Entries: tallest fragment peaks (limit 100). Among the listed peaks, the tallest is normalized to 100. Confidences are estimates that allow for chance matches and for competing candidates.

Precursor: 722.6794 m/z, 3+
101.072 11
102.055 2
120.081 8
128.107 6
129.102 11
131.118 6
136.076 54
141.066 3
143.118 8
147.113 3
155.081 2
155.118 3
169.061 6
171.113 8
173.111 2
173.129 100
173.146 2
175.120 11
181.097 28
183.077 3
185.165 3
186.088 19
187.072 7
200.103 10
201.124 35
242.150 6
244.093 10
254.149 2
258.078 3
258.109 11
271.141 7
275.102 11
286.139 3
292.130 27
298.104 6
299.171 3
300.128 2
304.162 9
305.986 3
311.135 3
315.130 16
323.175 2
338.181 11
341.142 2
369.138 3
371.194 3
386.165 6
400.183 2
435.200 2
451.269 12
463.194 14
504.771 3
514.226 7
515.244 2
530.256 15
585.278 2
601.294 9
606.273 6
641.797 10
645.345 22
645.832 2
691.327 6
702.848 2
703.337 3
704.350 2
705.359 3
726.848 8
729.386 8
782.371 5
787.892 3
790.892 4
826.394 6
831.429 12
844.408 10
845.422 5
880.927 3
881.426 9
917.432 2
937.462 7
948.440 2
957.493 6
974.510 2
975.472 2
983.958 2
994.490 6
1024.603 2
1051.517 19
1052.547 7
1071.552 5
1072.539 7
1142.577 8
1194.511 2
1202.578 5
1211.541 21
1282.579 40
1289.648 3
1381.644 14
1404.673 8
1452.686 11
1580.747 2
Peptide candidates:
1. TVANEAQAVAC[+57.0215]GYWH[+57.0215]LYR (fairly high, 90%)
PTMs: carbamidomethylation on C11 and carbamidomethylation on H15
Molecular formula: C96H140N28O28S
Mass error: +2.4 ppm
Cleavages seen: 14 of 17
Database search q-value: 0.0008
Protein's organism: Clostridioides difficile
Precursor neutral mass: 2165.016 Da
Peaks accounted for: 101.072 [imm. Q], 102.055 [imm. E], 136.076 [imm. Y], 143.118 [int(VA-CO)], 171.113 [int(VA)], 173.129 [a2+], 175.120 [y1+], 186.088 [int(AN)], 200.103 [int(AQ)], 201.124 [b2+], 242.150 [int(AVA)], 244.093 [int(NE)], 254.149 [b3-H2O+], 271.141 [int(AQA)], 299.171 [int(QAV)], 315.130 [int(ANE)], 323.175 [y4++], 338.181 [y2+], 386.165 [int(ANEA)], 400.183 [int(EAQA)], 451.269 [y3+], 515.244 [b5+], 606.273 [y8++], 641.797 [y9++], 645.345 [y4+], 691.327 [y10++], 726.848 [y11++], 782.371 [y12-NH3++], 826.394 [y13++], 831.429 [y5+], 937.462 [b10-H2O+], 994.490 [y6+], 1051.517 [y7+], 1194.511 [y8-NH3+], 1211.541 [y8+], 1282.579 [y9+], 1381.644 [y10+], 1452.686 [y11+], 1580.747 [y12+]

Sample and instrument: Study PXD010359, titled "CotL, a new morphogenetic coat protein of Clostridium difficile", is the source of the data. Taxonomy: Clostridioides difficile 630. Conditions of this sample: strain: 630; material: spores; extract: total spore proteins, urea 8 M. Protein digestion was performed with trypsin. How were the spectra acquired? On Q Exactive HF, using HCD.